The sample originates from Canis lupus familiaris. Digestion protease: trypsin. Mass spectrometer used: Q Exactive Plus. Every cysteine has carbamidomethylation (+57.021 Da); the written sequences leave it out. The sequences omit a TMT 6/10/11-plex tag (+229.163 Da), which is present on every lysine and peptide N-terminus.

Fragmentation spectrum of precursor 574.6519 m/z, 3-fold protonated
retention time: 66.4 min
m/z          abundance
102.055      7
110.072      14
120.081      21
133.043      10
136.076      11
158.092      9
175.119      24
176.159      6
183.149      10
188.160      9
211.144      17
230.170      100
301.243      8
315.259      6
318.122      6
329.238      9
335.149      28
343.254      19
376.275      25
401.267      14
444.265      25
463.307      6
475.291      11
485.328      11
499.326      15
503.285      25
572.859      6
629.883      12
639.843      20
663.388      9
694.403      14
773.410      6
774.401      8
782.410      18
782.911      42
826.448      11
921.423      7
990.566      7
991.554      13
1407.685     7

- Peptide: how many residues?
  Its length is 10 residues.

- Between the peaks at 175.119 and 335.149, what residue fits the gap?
  Between the peaks lies a gap of 160.030, matching cysteine (C) with carbamidomethylation, for which the residue mass is 160.031.

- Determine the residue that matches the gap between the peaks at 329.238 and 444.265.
  The distance between the peaks is 115.027, which fits the residue mass of aspartate (D), 115.027.

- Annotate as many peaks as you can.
  - y1 +R, 175.119
- y2 +C, 335.149
- y7, 921.423
- y8^2 +K, 639.843
- b1 +V, 329.238
- b2 +D, 444.265
- b3^2 +K, 401.267
- b5^2 +PV, 499.326
- b6^2 +F, 572.859
- b7^2 +N, 629.883
- b8^2 +E, 694.403
- y1-NH3, 158.092
- y2-NH3, 318.122
- a1, 301.243
- E immonium, 102.055
- F immonium, 120.081
- C(cam) immonium, 133.043
- intact tag, 230.170

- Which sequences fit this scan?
  VDKPVFNECR [very strong]

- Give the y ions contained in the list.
  y1, y2, y7 and y8.

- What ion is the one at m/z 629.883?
  Ion: b7^2. m/z: 629.883. Corresponds to the first 7 residues (VDKPVFN), charge 2+.

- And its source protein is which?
  Ig-like domain-containing protein (A0A8I3RZS1), residues 231 to 240 (shared; other genes: 2).

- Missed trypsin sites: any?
  Zero.